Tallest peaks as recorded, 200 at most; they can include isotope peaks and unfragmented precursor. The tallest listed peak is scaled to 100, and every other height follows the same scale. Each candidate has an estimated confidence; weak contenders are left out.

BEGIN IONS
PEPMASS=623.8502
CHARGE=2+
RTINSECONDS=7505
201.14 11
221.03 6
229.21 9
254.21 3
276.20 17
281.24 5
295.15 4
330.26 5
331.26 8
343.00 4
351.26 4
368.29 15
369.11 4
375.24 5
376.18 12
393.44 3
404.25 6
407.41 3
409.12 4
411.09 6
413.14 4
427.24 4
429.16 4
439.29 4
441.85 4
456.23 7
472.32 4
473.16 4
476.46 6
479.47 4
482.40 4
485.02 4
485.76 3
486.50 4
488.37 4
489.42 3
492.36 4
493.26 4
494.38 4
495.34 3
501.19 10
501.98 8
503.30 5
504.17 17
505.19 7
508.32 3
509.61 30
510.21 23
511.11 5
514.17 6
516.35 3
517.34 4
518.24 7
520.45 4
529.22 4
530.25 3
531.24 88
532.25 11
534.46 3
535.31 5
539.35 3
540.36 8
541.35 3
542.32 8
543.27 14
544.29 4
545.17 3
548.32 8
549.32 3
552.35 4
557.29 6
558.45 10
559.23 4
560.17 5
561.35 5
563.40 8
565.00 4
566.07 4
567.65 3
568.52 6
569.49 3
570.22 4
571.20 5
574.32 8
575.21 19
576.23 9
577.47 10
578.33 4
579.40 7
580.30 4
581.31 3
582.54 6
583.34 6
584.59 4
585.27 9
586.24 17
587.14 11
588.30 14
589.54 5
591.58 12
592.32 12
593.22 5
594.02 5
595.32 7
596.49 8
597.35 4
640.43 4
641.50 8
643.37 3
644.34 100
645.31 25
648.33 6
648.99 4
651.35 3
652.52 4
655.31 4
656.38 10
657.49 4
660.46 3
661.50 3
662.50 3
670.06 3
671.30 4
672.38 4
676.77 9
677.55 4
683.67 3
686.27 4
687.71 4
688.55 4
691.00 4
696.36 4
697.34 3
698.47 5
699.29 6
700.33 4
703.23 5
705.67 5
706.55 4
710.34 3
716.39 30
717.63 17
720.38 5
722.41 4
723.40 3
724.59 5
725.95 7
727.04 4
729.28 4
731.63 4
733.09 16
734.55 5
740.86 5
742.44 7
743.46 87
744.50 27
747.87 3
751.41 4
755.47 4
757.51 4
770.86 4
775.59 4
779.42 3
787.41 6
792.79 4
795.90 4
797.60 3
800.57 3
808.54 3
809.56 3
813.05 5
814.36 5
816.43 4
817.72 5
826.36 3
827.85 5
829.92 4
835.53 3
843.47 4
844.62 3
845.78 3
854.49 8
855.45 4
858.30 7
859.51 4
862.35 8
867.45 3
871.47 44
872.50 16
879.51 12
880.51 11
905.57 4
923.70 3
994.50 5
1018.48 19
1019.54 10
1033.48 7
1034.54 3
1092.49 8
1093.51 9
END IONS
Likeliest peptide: DLFQVIYNVK[Label:13C(6)15N(2)]
Confidence: high, 99%
Other contenders: none
PTMs: a heavy SILAC label on K10
Formula: C53[13C]6H91N11[15N]2O16
Monoisotopic mass: 1245.6849 Da
Organism: Homo sapiens
Precursor neutral mass: 1245.686 Da
Peak assignments: 201.14 (a2); 229.21 (b2); 254.21 (y2); 368.29 (y3); 369.11 (y3 isotope); 376.18 (b3); 504.17 (b4); 505.19 (b4 isotope); 509.61 (y8++); 531.24 (y4); 532.25 (y4 isotope); 585.27 (b5-H2O); 586.24 (b5-NH3); 644.34 (y5); 645.31 (y5 isotope); 716.39 (b6); 743.46 (y6); 744.50 (y6 isotope); 854.49 (y7-NH3); 855.45 (y7-NH3 isotope); 871.47 (y7); 872.50 (y7 isotope); 879.51 (b7); 1018.48 (y8); 1019.54 (y8 isotope); 1092.49 (b9)

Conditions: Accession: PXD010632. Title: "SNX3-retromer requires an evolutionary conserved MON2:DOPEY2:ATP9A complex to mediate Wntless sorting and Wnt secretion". The analysed material came from Homo sapiens. The protease here was trypsin. Instrument: LTQ Orbitrap Velos, CID. MS2 resolution: low (0.5 m/z tolerance).